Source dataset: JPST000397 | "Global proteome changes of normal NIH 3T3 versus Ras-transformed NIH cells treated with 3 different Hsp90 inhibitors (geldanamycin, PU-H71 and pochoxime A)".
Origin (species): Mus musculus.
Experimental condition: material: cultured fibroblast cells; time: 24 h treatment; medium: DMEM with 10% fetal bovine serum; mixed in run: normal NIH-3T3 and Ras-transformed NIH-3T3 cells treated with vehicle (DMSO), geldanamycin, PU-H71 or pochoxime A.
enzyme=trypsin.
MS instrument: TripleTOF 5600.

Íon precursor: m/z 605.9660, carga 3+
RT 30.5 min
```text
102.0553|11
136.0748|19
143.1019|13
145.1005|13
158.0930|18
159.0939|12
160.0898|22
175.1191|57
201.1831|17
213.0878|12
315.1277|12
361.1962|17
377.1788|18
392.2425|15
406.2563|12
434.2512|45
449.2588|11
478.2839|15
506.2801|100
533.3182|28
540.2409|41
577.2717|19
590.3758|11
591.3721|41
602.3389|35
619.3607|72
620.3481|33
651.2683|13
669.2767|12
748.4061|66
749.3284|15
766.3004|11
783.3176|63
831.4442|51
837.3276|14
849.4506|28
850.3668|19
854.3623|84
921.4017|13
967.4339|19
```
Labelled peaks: {"175.1191": "y1+ +R", "377.1788": "y3+ +SD", "540.2409": "y4+ +Y", "669.2767": "y5+ +E", "783.3176": "y6+ +N", "854.3623": "y7+ +A", "967.4339": "y8+ +I", "392.2425": "b1+ +[iTRAQ8plex]-S", "449.2588": "b2+ +G", "506.2801": "b3+ +G", "619.3607": "b4+ +I", "748.4061": "b5+ +E", "849.4506": "b6+ +T", "158.0930": "y1-NH3+", "651.2683": "y5-H2O+", "766.3004": "y6-NH3+", "837.3276": "y7-NH3+", "831.4442": "b6-H2O+", "478.2839": "a3+", "591.3721": "a4+", "315.1277": "ANE internal", "102.0553": "imm(E)", "136.0748": "imm(Y)"}
Peptide: [iTRAQ8plex]-SGGIETIANEYSDR (prob. 90%)
Theoretical neutral mass: 1814.8953 Da; Precursor error: -10.5 ppm; Matched intensity: 70%; Backbone bonds with an ion: 12 of 13; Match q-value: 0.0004; Protein match: Heat shock 70 kDa protein 4L (Hspa4l, P48722); Location: 20-33; Observed mass: 1814.876 Da; Order not fixed by the main ion series: S12-D13